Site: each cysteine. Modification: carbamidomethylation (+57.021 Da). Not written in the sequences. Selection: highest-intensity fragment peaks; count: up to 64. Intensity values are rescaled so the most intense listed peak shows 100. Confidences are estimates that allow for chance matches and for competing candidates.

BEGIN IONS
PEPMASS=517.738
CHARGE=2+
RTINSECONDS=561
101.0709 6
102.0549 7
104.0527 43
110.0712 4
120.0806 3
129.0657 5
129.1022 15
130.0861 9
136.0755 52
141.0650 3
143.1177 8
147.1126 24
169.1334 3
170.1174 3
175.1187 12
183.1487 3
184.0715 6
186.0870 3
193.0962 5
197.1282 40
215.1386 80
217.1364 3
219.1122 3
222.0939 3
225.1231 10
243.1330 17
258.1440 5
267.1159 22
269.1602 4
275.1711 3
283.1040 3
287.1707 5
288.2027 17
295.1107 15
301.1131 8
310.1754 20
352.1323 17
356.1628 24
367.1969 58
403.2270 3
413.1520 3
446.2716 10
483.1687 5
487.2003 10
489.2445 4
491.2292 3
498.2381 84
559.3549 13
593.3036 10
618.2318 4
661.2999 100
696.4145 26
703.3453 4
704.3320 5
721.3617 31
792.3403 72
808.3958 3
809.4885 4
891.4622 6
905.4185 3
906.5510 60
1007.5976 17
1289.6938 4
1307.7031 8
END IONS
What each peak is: {"y1 +K": 147.1126, "y2 +Y": 310.1754, "y3 +G": 367.1969, "y4 +M": 498.2381, "y5 +Y": 661.2999, "y6 +M": 792.3403, "y7 +L": 905.4185, "b2 +EL": 243.1330, "y1-18": 129.1022, "y1-17": 130.0861, "b2-18": 225.1231, "b3-18": 356.1628, "a1": 102.0549, "a2": 215.1386, "int. MY-28": 267.1159, "int. MY": 295.1107, "int. YMG": 352.1323, "int. MYMG": 483.1687, "imm(M)": 104.0527, "imm(Y)": 136.0755}
Top candidate: ELMYMGYK
Conf.: 0.99
Other candidates: none
Molecular formula: C47H71N9O13S2 | Intensity explained: 64% | Measured neutral mass: 1033.461 Da | Residues the ladder does not order: none

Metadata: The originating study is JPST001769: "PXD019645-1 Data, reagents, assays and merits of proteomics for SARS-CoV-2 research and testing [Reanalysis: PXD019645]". Protease for the digest: trypsin. Instrument | Orbitrap Fusion Lumos.